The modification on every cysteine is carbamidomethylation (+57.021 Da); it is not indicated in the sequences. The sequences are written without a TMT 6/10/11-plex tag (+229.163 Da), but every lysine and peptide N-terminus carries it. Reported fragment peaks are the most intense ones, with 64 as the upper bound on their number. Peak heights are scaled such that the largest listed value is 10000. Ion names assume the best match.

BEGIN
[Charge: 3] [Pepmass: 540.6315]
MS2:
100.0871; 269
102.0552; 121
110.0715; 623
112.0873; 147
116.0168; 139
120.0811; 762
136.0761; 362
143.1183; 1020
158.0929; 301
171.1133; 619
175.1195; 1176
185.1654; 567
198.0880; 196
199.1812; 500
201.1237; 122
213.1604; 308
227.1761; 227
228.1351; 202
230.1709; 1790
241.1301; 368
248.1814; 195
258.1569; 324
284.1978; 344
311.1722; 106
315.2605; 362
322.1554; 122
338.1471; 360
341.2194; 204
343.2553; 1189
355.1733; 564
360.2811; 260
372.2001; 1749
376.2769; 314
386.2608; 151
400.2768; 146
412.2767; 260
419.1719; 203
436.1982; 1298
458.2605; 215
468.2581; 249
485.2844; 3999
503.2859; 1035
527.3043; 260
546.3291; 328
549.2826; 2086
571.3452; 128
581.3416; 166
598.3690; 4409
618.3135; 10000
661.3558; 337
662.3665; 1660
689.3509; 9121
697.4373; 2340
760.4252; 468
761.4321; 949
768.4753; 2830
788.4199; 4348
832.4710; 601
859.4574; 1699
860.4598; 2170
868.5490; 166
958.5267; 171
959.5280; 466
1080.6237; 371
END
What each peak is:
175.1195 → y1 +R
322.1554 → y2 +M[Oxidation]
436.1982 → y3 +N
549.2826 → y4 +L
662.3665 → y5 +L
761.4321 → y6 +V
832.4710 → y7 +A
343.2553 → b1 +L
503.2859 → b2 +C
618.3135 → b3 +D
689.3509 → b4 +A
788.4199 → b5 +V
859.4574 → b6 +A
958.5267 → b7 +V
158.0929 → y1-NH3
258.1569 → y2-CH4SO
372.2001 → y3-CH4SO
419.1719 → y3-NH3
485.2844 → y4-CH4SO
598.3690 → y5-CH4SO
697.4373 → y6-CH4SO
768.4753 → y7-CH4SO
315.2605 → a1
661.3558 → a4
760.4252 → a5
143.1183 → int. AV-CO
171.1133 → int. AV
185.1654 → int. VL-CO
199.1812 → int. LL-CO
213.1604 → int. VL
227.1761 → int. LL
228.1351 → int. LN
284.1978 → int. AVL
341.2194 → int. LLN
112.0873 → imm R-NH3
230.1709 → whole tag
Putative peptide: LCDAVAVLLNM[Oxidation]R (very high)
Elemental formula: C66[13C]4H123N18[15N]O20S2
Precursor error: -0.7 ppm
Matched intensity: 86%
Precursor neutral mass: 1618.873 Da
Stretches of unproven order: none

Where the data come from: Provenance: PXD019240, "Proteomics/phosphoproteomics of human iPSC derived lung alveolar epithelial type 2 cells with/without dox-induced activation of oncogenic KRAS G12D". The analysed material came from Homo sapiens. Conditions of this sample: strain: iPSC line with NKX2-1 GFP and SFTPC tdTomato reporters; material: iPSC-derived alveolar epithelial type 2 cells; genotype: doxycycline-inducible KRAS G12D in AAVS1; extract: whole proteome; tmt mix: doxycycline vs vehicle. Protease for the digest: trypsin. Spectra from Q Exactive HF-X. Charge deconvolution was applied to those fragments whose charge was readable.